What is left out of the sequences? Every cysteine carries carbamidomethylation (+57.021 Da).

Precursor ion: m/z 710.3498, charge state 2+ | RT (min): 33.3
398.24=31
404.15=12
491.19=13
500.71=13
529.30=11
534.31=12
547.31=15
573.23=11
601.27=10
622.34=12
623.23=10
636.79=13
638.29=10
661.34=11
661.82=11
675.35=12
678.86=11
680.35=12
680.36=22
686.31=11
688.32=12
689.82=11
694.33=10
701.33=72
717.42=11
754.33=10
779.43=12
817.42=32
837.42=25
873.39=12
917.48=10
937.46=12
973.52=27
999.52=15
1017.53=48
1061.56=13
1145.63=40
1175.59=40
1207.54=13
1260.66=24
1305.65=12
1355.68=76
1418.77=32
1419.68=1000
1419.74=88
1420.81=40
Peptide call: PM[+15.9949]NSGAEAVETAVK, 80%
Explained peaks: y5-H2O at 529.30, y5 at 547.31, y13^2 at 661.82, parent-H2O^2 at 701.33, y7 at 717.42, b9 at 873.39, y9 at 917.48, y11 at 1061.56, y12 at 1175.59, parent at 1419.68

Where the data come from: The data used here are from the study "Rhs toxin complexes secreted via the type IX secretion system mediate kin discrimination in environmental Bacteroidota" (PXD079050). Organism of origin: Chryseobacterium nematophagum. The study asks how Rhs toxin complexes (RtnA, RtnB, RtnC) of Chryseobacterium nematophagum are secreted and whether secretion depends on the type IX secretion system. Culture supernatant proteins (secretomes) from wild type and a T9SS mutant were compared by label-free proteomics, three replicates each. Experimental condition: material: culture supernatant (secreted proteins); time: overnight culture; extract: TCA precipitation. Digestion was done with trypsin. Instrument of acquisition: timsTOF HT.